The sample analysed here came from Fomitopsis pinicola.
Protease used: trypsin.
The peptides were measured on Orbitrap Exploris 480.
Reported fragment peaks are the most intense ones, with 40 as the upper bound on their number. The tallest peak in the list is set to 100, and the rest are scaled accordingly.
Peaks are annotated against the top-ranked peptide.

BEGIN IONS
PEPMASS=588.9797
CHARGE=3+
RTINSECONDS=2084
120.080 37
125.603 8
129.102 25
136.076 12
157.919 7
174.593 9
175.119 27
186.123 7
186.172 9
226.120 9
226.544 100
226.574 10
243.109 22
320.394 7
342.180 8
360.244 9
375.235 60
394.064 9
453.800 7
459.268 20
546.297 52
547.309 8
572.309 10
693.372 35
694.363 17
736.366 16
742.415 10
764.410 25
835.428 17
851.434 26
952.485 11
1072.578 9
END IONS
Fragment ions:
| m/z | ion |
|---|---|
| 175.119 | y1 |
| 459.268 | y4 |
| 546.297 | y5 |
| 693.372 | y6 |
| 764.410 | y7 |
| 851.434 | y8 |
| 952.485 | y9 |
| 742.415 | b7 |
| 1072.578 | b11 |
| 120.080 | Imm-F |
Proposed sequence: AKDKDAIATSAFSGLNR (prob. 99%)
Mods: none
Theoretical neutral mass: 1763.9166 Da
Matched intensity: 40%
Backbone bonds with an ion: 8 of 16
Observed mass: 1763.917 Da
Order not shown by the fragments: A1-I7, G14-N16